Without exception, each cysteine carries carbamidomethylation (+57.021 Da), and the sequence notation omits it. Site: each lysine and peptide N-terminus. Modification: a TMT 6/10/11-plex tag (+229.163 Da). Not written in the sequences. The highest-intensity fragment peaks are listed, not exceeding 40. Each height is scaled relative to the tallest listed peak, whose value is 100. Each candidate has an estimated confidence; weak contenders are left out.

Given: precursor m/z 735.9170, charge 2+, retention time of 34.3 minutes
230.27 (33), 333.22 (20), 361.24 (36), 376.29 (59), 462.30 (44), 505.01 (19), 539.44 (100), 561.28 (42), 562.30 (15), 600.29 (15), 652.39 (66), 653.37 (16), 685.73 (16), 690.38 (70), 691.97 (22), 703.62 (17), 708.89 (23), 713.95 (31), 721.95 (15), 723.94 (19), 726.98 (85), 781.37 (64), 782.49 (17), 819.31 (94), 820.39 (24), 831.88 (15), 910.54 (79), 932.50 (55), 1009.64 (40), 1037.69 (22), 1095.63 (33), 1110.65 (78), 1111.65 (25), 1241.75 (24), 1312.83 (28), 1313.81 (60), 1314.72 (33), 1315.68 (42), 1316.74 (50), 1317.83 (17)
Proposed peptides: {"MTVEEIYK": "secure"}
Theoretical neutral mass: 1469.8205 Da
Intensity explained: 68%
Protein's organism: Homo sapiens
Precursor neutral mass: 1469.819 Da
Peptide ends: one end was not made by the enzyme
Marked peaks:
230.27 33 ?
333.22 20 a(1)
361.24 36 b(1)
376.29 59 y(1)
462.30 44 b(2)
505.01 19 ?
539.44 100 y(2)
561.28 42 b(3)
562.30 15 b(3) isotope
600.29 15 ?
652.39 66 y(3)
653.37 16 y(3) isotope
685.73 16 ?
690.38 70 b(4)
691.97 22 ?
703.62 17 ?
708.89 23 ?
713.95 31 ?
721.95 15 ?
723.94 19 ?
726.98 85 precursor-H2O^2
781.37 64 y(4)
782.49 17 y(4) isotope
819.31 94 b(5)
820.39 24 b(5) isotope
831.88 15 ?
910.54 79 y(5)
932.50 55 b(6)
1009.64 40 y(6)
1037.69 22 ?
1095.63 33 b(7)
1110.65 78 y(7)
1111.65 25 y(7) isotope
1241.75 24 ?
1312.83 28 ?
1313.81 60 ?
1314.72 33 ?
1315.68 42 ?
1316.74 50 ?
1317.83 17 ?

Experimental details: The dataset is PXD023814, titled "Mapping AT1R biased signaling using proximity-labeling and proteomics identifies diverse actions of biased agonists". The sample originates from Homo sapiens. Sample details: material: cells (streptavidin-enriched proximity-labeled proteins); genotype: doxycycline-inducible AT1R-APEX overexpression; extract: biotin-streptavidin enrichment; method: TMT multiplexed labeling, Orbitrap. Peptides were produced with trypsin as the protease. The spectra were recorded with CID fragmentation. Fragment m/z values are accurate only to about 0.5.